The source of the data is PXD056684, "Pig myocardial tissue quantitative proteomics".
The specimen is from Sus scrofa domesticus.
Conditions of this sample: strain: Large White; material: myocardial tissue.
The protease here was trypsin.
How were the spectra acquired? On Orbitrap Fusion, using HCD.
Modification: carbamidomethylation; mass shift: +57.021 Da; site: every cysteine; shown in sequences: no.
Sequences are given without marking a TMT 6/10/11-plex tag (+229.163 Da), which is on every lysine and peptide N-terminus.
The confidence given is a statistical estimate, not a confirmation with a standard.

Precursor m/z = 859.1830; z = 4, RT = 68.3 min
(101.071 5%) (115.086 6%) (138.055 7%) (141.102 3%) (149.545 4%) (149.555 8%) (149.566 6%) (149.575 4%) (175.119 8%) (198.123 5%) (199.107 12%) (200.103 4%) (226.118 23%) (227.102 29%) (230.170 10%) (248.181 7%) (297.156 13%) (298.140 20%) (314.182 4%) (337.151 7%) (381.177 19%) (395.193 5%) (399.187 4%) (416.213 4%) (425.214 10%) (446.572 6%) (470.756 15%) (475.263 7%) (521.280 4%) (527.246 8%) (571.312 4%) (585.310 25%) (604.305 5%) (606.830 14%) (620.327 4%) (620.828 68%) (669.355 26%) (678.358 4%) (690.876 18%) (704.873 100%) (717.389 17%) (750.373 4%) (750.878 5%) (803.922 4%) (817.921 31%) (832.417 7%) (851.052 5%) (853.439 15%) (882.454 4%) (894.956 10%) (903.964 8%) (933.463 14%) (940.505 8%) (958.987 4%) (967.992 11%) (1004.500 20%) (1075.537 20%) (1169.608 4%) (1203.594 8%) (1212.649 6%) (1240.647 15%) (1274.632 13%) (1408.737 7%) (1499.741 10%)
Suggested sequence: EARPAADTAGAPAPEATQPQAQAATDLEQTAR
Estimated probability: 99%
Modified residues: only the fixed ones
Molecular formula: C140[13C]4H234N43[15N]O53
Error: -1.3 ppm
Intensity explained: 82%
Backbone bonds with an ion: 20 of 31
Matched peaks: y1 175.119, y4 475.263, y5 604.305, y6 717.389, y7 832.417, y8 933.463, y9 1004.500, y10 1075.537, y11 1203.594, y12 1274.632, y14 1499.741, y14^2 750.373, b7 940.505, b7^2 470.756, b8^2 521.280, b10 1169.608, b10^2 585.310, b11 1240.647, b11^2 620.828, b12^2 669.355, b13 1408.737, b13^2 704.873, b15^2 817.921, b16^2 853.439, b17^2 903.964, b18^2 967.992, b17-18^2 894.956, b18-18^2 958.987, a11 1212.649, internal-QP-28 198.123, internal-PE-28 199.107, internal-QA 200.103, internal-QP 226.118, internal-PE 227.102, internal-PQA 297.156, internal-APE 298.140, internal-PAPE 395.193, internal-PEAT 399.187, internal-QPQA 425.214, internal-PEATQ 527.246, imm Q 101.071, tag ion 230.170, y14^2 M+1 750.878